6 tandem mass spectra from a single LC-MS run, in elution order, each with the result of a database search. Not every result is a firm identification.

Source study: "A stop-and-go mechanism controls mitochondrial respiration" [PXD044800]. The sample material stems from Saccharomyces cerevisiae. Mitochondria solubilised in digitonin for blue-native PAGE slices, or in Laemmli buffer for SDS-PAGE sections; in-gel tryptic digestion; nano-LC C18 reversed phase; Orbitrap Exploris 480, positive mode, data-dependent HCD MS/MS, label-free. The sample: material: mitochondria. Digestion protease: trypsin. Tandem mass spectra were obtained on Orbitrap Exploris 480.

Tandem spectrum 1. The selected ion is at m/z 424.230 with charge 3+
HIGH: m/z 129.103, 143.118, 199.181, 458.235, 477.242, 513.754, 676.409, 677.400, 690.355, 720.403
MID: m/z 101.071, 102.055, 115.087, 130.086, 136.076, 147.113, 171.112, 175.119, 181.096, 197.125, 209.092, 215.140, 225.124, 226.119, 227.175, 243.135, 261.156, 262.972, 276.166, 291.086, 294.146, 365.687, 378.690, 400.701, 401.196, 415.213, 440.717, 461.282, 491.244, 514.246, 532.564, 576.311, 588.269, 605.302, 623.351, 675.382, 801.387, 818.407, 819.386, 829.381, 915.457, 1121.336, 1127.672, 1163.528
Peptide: LLEPQNDK(+57.02)TR
Match confidence: likely
Alternatives: none in contention
Peak labels: 175.119 [y1] | 276.166 [y2] | 461.282 [y3] | 576.311 [y4] | 690.355 [y5] | 818.407 [y6] | 915.457 [y7] | 458.235 [y7++] | 227.175 [b2] | 801.387 [y6-NH3] | 400.701 [y6-H2O++] | 401.196 [y6-NH3++] | 513.754 [y8-H2O++] | 514.246 [y8-NH3++] | 199.181 [a2] | 101.071 [Q immonium] | 102.055 [E immonium]

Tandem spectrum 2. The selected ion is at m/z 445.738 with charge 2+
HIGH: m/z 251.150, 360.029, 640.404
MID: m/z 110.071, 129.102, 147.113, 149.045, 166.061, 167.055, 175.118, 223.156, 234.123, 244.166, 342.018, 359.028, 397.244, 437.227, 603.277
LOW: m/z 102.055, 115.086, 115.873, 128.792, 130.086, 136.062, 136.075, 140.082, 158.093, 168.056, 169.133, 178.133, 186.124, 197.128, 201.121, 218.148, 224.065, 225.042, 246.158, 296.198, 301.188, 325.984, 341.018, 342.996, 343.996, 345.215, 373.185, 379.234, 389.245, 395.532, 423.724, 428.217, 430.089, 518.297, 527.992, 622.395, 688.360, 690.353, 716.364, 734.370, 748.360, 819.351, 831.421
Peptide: RTDETLR
Match confidence: possible
Alternatives: none in contention
Peak labels: 175.118 [y1] | 518.297 [y4] | 734.370 [y6] | 373.185 [b3] | 603.277 [b5] | 716.364 [b6] | 158.093 [y1-NH3] | 437.227 [prec-NH3++] | 102.055 [E immonium]

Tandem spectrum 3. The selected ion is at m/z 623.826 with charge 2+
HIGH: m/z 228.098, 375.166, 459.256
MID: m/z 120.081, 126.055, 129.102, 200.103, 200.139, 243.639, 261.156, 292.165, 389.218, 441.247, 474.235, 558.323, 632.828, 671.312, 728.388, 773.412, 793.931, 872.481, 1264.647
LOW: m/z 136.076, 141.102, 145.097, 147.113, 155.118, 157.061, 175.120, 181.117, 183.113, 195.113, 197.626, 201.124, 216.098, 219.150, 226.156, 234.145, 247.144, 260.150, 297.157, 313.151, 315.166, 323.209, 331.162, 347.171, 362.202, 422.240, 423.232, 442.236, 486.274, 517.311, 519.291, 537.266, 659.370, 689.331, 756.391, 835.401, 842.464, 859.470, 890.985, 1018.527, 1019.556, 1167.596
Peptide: (+27.99)-GAAFVNTVPTNK
Match confidence: probable
Alternatives: none in contention
Peak labels: 147.113 [y1] | 261.156 [y2] | 362.202 [y3] | 459.256 [y4] | 558.323 [y5] | 659.370 [y6] | 773.412 [y7] | 872.481 [y8] | 1019.556 [y9] | 157.061 [b2] | 228.098 [b3] | 375.166 [b4] | 474.235 [b5] | 689.331 [b7] | 129.102 [y1-H2O] | 441.247 [y4-H2O] | 442.236 [y4-NH3] | 756.391 [y7-NH3] | 671.312 [b7-H2O] | 200.103 [a3] | 347.171 [a4] | 183.113 [int. TV-H2O] | 201.124 [int. TV] | 216.098 [int. NT] | 219.150 [int. FV-CO] | 247.144 [int. FV] | 297.157 [int. VNT-H2O] | 313.151 [int. PTN] | 315.166 [int. VNT] | 389.218 [int. AAFV] | 120.081 [F immonium]

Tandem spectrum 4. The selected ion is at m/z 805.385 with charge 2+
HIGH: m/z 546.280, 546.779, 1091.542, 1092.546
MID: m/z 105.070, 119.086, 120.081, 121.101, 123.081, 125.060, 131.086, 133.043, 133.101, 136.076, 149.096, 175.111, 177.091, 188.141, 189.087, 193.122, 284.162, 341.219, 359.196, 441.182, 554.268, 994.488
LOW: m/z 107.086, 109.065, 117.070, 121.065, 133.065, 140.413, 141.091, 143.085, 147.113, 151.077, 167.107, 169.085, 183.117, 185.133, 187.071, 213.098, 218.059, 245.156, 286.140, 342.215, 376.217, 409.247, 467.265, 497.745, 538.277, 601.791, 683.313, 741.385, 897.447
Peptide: STLGC(+57.02)PPTIEIGGGGH(+57.02)
Match confidence: likely
Alternatives: none in contention
Peak labels: 213.098 [y1] | 441.182 [y5] | 554.268 [y6] | 683.313 [y7] | 897.447 [y9] | 994.488 [y10] | 497.745 [y10++] | 1091.542 [y11] | 546.280 [y11++] | 189.087 [b2] | 359.196 [b4] | 284.162 [b3-H2O] | 409.247 [int. PPTI] | 133.043 [C(cam) immonium]

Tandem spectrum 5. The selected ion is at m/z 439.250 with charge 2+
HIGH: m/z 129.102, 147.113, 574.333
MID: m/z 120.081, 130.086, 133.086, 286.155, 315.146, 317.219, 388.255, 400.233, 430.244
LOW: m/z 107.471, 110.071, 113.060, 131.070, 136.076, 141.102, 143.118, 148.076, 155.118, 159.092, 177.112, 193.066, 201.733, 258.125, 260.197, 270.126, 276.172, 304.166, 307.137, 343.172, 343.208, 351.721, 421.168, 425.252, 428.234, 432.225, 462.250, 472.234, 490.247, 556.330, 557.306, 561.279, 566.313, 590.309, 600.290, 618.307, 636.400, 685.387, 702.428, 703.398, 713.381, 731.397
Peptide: (+27.99)-FKWAGIK
Match confidence: probable
Alternatives: none in contention
Peak labels: 147.113 [y1] | 260.197 [y2] | 317.219 [y3] | 388.255 [y4] | 574.333 [y5] | 702.428 [y6] | 351.721 [y6++] | 304.166 [b2] | 490.247 [b3] | 561.279 [b4] | 618.307 [b5] | 731.397 [b6] | 129.102 [y1-H2O] | 130.086 [y1-NH3] | 557.306 [y5-NH3] | 343.208 [y6-NH3++] | 286.155 [b2-H2O] | 472.234 [b3-H2O] | 600.290 [b5-H2O] | 713.381 [b6-H2O] | 148.076 [a1] | 276.172 [a2] | 462.250 [a3] | 590.309 [a5] | 703.398 [a6] | 430.244 [prec-H2O++] | 258.125 [int. WA] | 315.146 [int. WAG] | 120.081 [F immonium] | 159.092 [W immonium]

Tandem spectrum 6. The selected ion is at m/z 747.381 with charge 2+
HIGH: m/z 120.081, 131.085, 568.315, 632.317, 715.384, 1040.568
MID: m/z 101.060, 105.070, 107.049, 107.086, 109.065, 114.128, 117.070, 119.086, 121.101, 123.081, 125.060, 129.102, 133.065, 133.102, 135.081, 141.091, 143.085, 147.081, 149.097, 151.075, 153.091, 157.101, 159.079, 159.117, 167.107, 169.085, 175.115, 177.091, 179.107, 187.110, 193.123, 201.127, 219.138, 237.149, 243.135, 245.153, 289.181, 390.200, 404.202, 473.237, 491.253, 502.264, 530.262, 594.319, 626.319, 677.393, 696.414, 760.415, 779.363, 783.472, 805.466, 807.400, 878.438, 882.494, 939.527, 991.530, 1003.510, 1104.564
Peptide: (+27.99)-TLFTGWKPNM(+15.99)VR
Match confidence: unlikely
Alternatives: none in contention
Peak labels: 632.317 [y5] | 760.415 [y6] | 1003.510 [y8] | 502.264 [y8++] | 1104.564 [y9] | 626.319 [y10++] | 243.135 [b2] | 390.200 [b3] | 491.253 [b4] | 404.202 [y3-NH3] | 696.414 [y6-CH4SO] | 882.494 [y7-CH4SO] | 1040.568 [y9-CH4SO] | 594.319 [y10-CH4SO++] | 473.237 [b4-H2O] | 530.262 [b5-H2O] | 715.384 [prec-CH4SO++] | 120.081 [F immonium]